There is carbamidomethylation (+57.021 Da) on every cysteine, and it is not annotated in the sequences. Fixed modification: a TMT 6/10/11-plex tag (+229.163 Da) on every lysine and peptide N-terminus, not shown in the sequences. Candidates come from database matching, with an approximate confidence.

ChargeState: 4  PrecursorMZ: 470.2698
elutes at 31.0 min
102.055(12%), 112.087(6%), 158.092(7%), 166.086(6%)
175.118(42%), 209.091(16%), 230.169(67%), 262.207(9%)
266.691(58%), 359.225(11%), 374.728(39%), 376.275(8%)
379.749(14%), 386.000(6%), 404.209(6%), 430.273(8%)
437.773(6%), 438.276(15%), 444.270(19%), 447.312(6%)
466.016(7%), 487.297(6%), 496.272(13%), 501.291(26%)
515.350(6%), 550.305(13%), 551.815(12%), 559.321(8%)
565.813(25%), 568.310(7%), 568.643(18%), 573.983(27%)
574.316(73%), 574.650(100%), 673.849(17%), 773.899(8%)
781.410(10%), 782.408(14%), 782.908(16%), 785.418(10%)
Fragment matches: Imm-E (102.055); Imm-R-NH3 (112.087); y1-NH3 (158.092); y1 (175.118); tag ion (230.169); y2^2 (266.691); y4^2 (374.728); b3^2 (379.749); b4^2 (444.270); precursor-NH3^4 (466.016); y6^2 (496.272); b5^2 (501.291); y2-NH3 (515.350); b6^2 (565.813); b8^2 (673.849)
Call: GKNENESEKR (0.99)
Mods: only the fixed ones | Calculated mass: 1877.0575 Da | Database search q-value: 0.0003 | Order not fixed by the main ion series: G1-N3, S7-E8

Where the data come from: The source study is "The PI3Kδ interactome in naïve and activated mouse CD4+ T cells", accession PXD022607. In terms of species, the sample is from Mus musculus. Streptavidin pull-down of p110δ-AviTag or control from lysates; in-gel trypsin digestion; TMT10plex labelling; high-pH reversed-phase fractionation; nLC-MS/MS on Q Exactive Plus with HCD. The sample: material: CD4+ T cell blasts; extract: streptavidin affinity purification; mixed: p110δ-AviTag vs control pull-down, unstimulated vs TCR-stimulated. Protein digestion was performed with trypsin. Acquired on Q Exactive Plus with HCD.